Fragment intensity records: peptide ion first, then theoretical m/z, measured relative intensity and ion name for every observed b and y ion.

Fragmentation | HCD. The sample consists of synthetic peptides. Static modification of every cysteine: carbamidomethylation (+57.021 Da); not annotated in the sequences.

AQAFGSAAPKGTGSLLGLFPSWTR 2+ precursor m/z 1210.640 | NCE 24
175.119 (105) y(1)
271.140 (116) b(3)
276.167 (70) y(2)
462.246 (70) y(3)
633.299 (267) b(7)
646.331 (813) y(5)
704.336 (732) b(8)
793.399 (360) y(6)
858.975 (163) y(16)++
894.494 (128) y(17)++
929.484 (186) b(10)
963.505 (372) y(8)
973.528 (70) y(19)++
986.505 (116) b(11)
1002.039 (197) y(20)++
1075.573 (360) y(21)++
1076.589 (337) y(9)
1087.553 (116) b(12)
1111.092 (325) y(22)++
1144.575 (105) b(13)
1175.121 (105) y(23)++
1333.726 (128) y(12)
1457.775 (197) b(16)
1491.795 (372) y(14)
1627.880 (221) b(18)
1716.943 (999) y(16)
1774.949 (383) b(19)

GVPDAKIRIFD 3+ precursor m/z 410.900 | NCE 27
134.045 (90) y(1)
157.097 (160) b(2)
281.113 (60) y(2)
341.200 (40) b(7)++
396.242 (30) y(6)++
431.761 (230) y(7)++
489.274 (170) y(8)++
537.801 (999) y(9)++
550.298 (60) y(4)
663.382 (140) y(5)
791.477 (50) y(6)
862.515 (180) y(7)
977.541 (100) y(8)

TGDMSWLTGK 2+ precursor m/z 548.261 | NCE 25
147.113 (50) y(1)
159.076 (539) b(2)
204.134 (310) y(2)
274.103 (999) b(3)
305.182 (500) y(3)
405.144 (130) b(4)
411.713 (30) y(7)++
418.266 (250) y(4)
469.226 (30) y(8)++
492.176 (100) b(5)
497.737 (30) y(9)++
604.345 (380) y(5)
678.255 (50) b(6)
691.377 (979) y(6)
791.339 (80) b(7)
822.418 (559) y(7)
892.387 (40) b(8)
937.445 (779) y(8)
994.466 (420) y(9)

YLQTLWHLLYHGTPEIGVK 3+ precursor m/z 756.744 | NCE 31
147.113 (380) y(1)
246.181 (100) y(2)
277.155 (819) b(2)
303.203 (410) y(3)
405.213 (390) b(3)
416.287 (460) y(4)
469.259 (400) y(9)++
471.745 (20) b(7)++
506.261 (200) b(4)
550.790 (100) y(10)++
607.332 (120) y(11)++
619.345 (80) b(5)
642.382 (659) y(6)
663.874 (210) y(12)++
732.404 (719) y(13)++
734.890 (40) b(11)++
743.430 (230) y(7)
763.401 (90) b(12)++
800.451 (909) y(8)
805.424 (120) b(6)
813.925 (30) b(13)++
825.444 (879) y(14)++
881.986 (470) y(15)++
926.973 (90) b(15)++
932.509 (999) y(16)++
937.510 (569) y(9)
942.483 (90) b(7)
996.539 (769) y(17)++
1012.025 (50) b(17)++
1053.081 (140) y(18)++
1055.567 (130) b(8)
1100.573 (420) y(10)
1168.651 (110) b(9)
1213.658 (300) y(11)
1326.742 (240) y(12)
1331.715 (100) b(10)
1463.801 (70) y(13)

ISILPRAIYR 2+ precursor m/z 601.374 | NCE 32
175.119 (999) y(1)
201.123 (428) b(2)
314.207 (342) b(3)
338.182 (86) y(2)
388.232 (228) y(6)++
427.292 (71) b(4)
444.774 (128) y(7)++
501.316 (143) y(8)++
522.303 (128) y(4)
544.832 (214) y(9)++
680.445 (57) b(6)
751.482 (43) b(7)
775.457 (200) y(6)
864.567 (114) b(8)
888.541 (29) y(7)
1001.625 (29) y(8)
1027.630 (471) b(9)
1088.657 (29) y(9)